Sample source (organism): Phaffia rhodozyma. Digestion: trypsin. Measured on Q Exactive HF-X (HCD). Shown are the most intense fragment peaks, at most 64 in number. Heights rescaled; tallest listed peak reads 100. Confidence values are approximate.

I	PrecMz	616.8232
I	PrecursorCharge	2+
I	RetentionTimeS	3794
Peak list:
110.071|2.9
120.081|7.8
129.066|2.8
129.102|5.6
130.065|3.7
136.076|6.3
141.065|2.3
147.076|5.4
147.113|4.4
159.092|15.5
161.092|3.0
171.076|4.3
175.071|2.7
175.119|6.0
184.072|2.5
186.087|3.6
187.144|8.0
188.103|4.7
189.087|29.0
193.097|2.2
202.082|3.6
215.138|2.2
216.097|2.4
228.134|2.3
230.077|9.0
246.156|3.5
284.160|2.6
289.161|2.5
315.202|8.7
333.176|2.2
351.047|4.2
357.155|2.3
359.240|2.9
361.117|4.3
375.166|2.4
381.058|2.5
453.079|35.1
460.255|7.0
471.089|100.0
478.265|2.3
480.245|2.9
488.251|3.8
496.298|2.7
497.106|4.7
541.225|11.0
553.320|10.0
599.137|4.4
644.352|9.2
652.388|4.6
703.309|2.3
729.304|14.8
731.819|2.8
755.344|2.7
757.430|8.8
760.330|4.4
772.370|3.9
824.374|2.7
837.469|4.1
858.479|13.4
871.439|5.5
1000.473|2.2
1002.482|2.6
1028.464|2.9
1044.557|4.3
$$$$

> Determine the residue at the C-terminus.
R, arginine.

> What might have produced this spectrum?
1. TSWTLNQINR 99%

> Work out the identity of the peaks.
b2	189.09
imm W	159.09
y7	858.48
y5	644.35
y6	757.43
y1	175.12
b2-H2O	171.08
y8	1044.56
int. SWTL	488.25
a2	161.09
y2	289.16
b3	375.17
b3-H2O	357.16

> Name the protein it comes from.
Cyclin PHO80-like (A0A0F7SUB1), residues 192 to 201.

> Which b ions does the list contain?
b2 and b3.

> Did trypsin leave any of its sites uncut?
No site was missed.